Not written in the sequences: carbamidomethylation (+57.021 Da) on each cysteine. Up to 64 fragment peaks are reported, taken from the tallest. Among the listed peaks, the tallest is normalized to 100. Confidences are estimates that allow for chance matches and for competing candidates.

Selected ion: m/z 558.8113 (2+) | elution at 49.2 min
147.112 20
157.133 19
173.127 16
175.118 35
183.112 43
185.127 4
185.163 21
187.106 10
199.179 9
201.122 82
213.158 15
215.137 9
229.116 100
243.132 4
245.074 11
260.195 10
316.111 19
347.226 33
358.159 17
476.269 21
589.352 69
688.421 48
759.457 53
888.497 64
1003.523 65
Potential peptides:
* LDEAVLESLK (prob. 99%)
Modified residues: none
Elemental formula: C49H85N11O18
Calculated monoisotopic mass: 1115.6074 Da
Matched intensity: 83%
Backbone bonds with an ion: 9 of 9
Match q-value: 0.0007
Measured neutral mass: 1115.608 Da
Marked peaks: [(229.116, "b_2"), (201.122, "a_2"), (589.352, "y_5"), (1003.523, "y_9"), (888.497, "y_8"), (759.457, "y_7"), (688.421, "y_6"), (347.226, "y_3"), (185.163, "int VL-CO"), (476.269, "y_4"), (147.112, "y_1"), (316.111, "int DEA"), (358.159, "b_3"), (213.158, "int VL"), (245.074, "int DE"), (260.195, "y_2"), (215.137, "int LE-CO"), (243.132, "int LE")]

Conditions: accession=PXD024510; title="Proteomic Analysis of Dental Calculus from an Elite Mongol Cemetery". Sample details: organism: Homo sapiens; material: dental calculus (archaeological); extract: SP3 protein extraction, trypsin digest. Protease for the digest: trypsin. The instrument used was Q Exactive.